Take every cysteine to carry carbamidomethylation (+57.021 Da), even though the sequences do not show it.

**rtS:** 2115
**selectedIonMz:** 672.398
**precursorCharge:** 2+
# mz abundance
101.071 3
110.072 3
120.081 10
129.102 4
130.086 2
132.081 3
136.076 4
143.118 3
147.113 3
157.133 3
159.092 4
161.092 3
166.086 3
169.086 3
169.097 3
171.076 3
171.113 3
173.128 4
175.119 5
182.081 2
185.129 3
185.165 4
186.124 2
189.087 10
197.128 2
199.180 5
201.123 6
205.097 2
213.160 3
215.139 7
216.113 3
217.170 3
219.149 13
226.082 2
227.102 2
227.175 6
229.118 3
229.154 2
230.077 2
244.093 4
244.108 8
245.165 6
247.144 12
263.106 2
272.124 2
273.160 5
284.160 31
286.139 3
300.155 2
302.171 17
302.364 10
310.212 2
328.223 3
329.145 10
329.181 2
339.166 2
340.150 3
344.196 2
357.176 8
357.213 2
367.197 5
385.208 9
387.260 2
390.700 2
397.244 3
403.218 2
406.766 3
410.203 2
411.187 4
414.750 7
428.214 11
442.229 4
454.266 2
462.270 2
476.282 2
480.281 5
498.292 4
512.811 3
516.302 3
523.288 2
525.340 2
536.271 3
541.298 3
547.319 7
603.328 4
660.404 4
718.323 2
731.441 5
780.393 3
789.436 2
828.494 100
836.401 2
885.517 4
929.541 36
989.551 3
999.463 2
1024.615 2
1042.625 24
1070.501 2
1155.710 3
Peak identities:
- 175.119: y1+ +R
- 476.282: y4+ +TSI
- 547.319: y5+ +A
- 660.404: y6+ +I
- 731.441: y7+ +A
- 828.494: y8+ +P
- 414.750: y8++
- 929.541: y9+ +T
- 1042.625: y10+ +L
- 1155.710: y11+ +I
- 189.087: b2+ +TS
- 302.171: b3+ +I
- 516.302: b5+ +LT
- 1024.615: y10-H2O+
- 512.811: y10-H2O++
- 171.076: b2-H2O+
- 284.160: b3-H2O+
- 397.244: b4-H2O+
- 498.292: b5-H2O+
- 161.092: a2+
- 157.133: int(AI-CO)
- 169.097: int(PA)
- 173.128: int(SI-CO)
- 185.129: int(AI)
- 197.128: int(LT-H2O)
- 199.180: int(IL-CO)
- 201.123: int(SI)
- 215.139: int(LT)
- 227.175: int(IL)
- 310.212: int(ILT-H2O)
- 328.223: int(ILT)
- 357.213: int(AIAT)
- 454.266: int(PAIAT)
- 541.298: int(PAIATS)
Proposed peptide: TSILTPAIATSIR
Certainty: 0.50
Lower-ranked matches: TSILTPALATSIR (0.50)
Mass alone cannot separate the I and L versions.

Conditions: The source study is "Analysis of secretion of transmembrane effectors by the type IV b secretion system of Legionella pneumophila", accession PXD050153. Origin (species): Legionella pneumophila. Enzyme: trypsin. Measured on Q Exactive (HCD).